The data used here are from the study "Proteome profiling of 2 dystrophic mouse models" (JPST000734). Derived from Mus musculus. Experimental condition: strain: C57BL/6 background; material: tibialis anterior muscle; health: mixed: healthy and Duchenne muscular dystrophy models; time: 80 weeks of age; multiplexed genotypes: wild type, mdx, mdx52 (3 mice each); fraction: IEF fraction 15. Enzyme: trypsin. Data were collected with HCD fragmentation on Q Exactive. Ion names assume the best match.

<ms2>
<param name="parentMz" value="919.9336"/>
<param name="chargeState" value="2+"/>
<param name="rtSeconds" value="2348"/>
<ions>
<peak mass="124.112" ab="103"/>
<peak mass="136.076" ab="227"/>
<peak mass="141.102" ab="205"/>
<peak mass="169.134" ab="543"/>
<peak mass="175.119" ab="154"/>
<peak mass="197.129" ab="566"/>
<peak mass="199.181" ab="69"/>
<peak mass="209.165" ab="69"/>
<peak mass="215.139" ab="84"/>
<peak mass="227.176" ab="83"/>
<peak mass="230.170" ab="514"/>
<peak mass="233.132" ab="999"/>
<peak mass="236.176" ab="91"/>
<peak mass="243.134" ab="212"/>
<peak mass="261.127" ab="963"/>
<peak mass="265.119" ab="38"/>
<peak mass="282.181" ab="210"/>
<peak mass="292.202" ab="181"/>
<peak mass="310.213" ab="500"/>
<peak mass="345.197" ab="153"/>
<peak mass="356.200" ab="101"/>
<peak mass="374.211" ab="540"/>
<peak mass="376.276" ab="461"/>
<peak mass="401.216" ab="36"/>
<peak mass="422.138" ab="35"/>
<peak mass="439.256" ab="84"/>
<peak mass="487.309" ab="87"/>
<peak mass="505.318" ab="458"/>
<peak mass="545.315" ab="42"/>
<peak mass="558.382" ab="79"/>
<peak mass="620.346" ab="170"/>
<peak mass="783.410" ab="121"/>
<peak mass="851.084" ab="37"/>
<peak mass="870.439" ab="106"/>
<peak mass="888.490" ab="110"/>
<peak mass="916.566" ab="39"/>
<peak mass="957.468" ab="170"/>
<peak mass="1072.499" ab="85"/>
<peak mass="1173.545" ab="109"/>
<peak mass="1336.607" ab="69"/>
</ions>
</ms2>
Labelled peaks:
- a2, 233.132
- b2, 261.127
- b2-CH4SO, 197.129
- b3, 374.211
- tag ion, 230.170
- b3-CH4SO, 310.213
- y1, 376.276
- y2, 505.318
- immonium Y, 136.076
- LE internal, 243.134
- y3, 620.346
- y6, 957.468
- y4, 783.410
- y8, 1173.545
- y5, 870.439
- b3-H2O, 356.200
- y2-H2O, 487.309
- y7, 1072.499
- b4-CH4SO, 439.256
- LE-CO internal, 215.139
- LL internal, 227.176
- LL-CO internal, 199.181
- y9, 1336.607
- YT internal, 265.119
Match: M(ox)LLEYTDSSYDEK(tmt) (confident)
Mods: oxidation on M1 and a TMT 6/10/11-plex tag on K13; Elemental formula: C77[13C]4H124N15[15N]O30S; Mass error: +1.7 ppm; Observed mass: 1837.853 Da; Order taken from the database: M1-L2